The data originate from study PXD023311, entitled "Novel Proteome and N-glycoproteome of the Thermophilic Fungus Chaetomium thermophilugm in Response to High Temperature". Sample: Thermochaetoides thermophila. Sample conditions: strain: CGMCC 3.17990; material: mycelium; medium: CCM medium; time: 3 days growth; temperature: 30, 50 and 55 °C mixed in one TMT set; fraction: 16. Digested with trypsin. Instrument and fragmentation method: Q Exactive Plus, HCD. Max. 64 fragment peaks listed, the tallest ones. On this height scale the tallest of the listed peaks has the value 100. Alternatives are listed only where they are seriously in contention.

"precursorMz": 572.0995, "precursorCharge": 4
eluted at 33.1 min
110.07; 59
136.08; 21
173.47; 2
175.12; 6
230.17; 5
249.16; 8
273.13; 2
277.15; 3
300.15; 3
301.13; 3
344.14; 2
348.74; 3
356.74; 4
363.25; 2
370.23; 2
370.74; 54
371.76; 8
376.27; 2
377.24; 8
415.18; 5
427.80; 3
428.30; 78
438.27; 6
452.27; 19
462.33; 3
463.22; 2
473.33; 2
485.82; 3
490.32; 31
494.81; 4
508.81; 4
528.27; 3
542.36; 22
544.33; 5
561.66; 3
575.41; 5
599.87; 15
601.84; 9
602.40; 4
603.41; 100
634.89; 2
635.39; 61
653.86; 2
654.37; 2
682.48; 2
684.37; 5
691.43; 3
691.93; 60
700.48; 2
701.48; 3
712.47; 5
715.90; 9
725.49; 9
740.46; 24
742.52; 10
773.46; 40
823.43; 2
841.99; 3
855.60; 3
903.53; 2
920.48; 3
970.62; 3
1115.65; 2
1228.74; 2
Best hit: [TMT6plex]-FILHYIADLDIPIK[TMT6plex]R
Confidence: 99%
Other possibilities: none close
Modified residues: a TMT 6/10/11-plex tag on the N-terminus and a TMT 6/10/11-plex tag on K14; Formula: C104[13C]8H179N23[15N]2O25; Calculated mass: 2284.3713 Da; Intensity explained: 91%; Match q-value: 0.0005; Species: Chaetomium thermophilum; Stretches of unproven order: P12-K14
Fragment matches:
175.12 → y1
742.52 → y4
371.76 → y4(2+)
855.60 → y5
428.30 → y5(2+)
970.62 → y6
485.82 → y6(2+)
542.36 → y7(2+)
599.87 → y8(2+)
635.39 → y9(2+)
691.93 → y10(2+)
773.46 → y11(2+)
841.99 → y12(2+)
561.66 → y12(3+)
377.24 → b1
490.32 → b2
603.41 → b3
740.46 → b4
370.74 → b4(2+)
903.53 → b5
452.27 → b5(2+)
508.81 → b6(2+)
544.33 → b7(2+)
601.84 → b8(2+)
715.90 → b10(2+)
725.49 → y4-NH3
363.25 → y4-NH3(2+)
462.33 → a2
575.41 → a3
712.47 → a4
249.16 → YI-CO internal
273.13 → HY-CO internal
277.15 → YI internal
300.15 → IAD internal
301.13 → HY internal
344.14 → DLD internal
415.18 → ADLD internal
463.22 → YIAD internal
110.07 → imm(H)
136.08 → imm(Y)
230.17 → intact tag